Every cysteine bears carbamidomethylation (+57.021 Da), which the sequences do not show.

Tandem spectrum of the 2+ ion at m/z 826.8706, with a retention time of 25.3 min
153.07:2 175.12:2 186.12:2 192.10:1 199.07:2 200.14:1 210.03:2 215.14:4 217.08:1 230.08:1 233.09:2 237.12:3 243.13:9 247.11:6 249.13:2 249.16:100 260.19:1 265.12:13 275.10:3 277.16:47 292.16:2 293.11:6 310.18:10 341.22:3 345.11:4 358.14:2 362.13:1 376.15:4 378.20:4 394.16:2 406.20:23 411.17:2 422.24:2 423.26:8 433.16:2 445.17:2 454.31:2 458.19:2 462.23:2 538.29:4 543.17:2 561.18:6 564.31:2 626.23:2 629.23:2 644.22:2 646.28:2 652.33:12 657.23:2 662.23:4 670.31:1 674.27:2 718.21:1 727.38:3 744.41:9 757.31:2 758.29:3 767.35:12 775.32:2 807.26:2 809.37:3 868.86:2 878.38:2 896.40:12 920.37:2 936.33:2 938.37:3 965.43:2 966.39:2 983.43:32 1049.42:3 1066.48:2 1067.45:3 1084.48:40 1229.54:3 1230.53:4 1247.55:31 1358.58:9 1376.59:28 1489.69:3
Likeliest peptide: YLEYTSEDNDLYK
Reliability: 0.99
Mods: none
Chemical formula: C74H105N15O28
Calculated mass: 1651.7253 Da
Precursor error: +0.8 ppm
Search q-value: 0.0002
Precursor neutral mass: 1651.727 Da
Peptide ends: one end was not made by the enzyme
Ions assigned: int SE-H2O 199.07 | int LE-CO 215.14 | int SE 217.08 | int DN 230.08 | int YT-CO 237.12 | int LE 243.13 | int YT-H2O 247.11 | a2 249.16 | int YT 265.12 | int EY-H2O 275.10 | b2 277.16 | y2-H2O 292.16 | int EY 293.11 | y2 310.18 | int DND 345.11 | int EYT-H2O 376.15 | a3 378.20 | int EYT 394.16 | b3 406.20 | y3 423.26 | int TSED 433.16 | y4 538.29 | y5 652.33 | b5 670.31 | y6 767.35 | y7 896.40 | y8-H2O 965.43 | y8 983.43 | y9-H2O 1066.48 | y9-NH3 1067.45 | y9 1084.48 | y10-H2O 1229.54 | y10-H2O isotope 1230.53 | y10 1247.55 | y11-H2O 1358.58 | y11 1376.59

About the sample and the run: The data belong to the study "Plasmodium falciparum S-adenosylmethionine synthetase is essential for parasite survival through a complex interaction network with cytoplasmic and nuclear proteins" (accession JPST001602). Experimental condition: organism: Plasmodium falciparum; strain: NF54; extract: streptavidin pull-down of biotinylated proteins; method: nanoLC-MS/MS Orbitrap Exploris 480 DDA positive mode. Enzymatic digestion was performed using trypsin. The peptide ions were fragmented by HCD.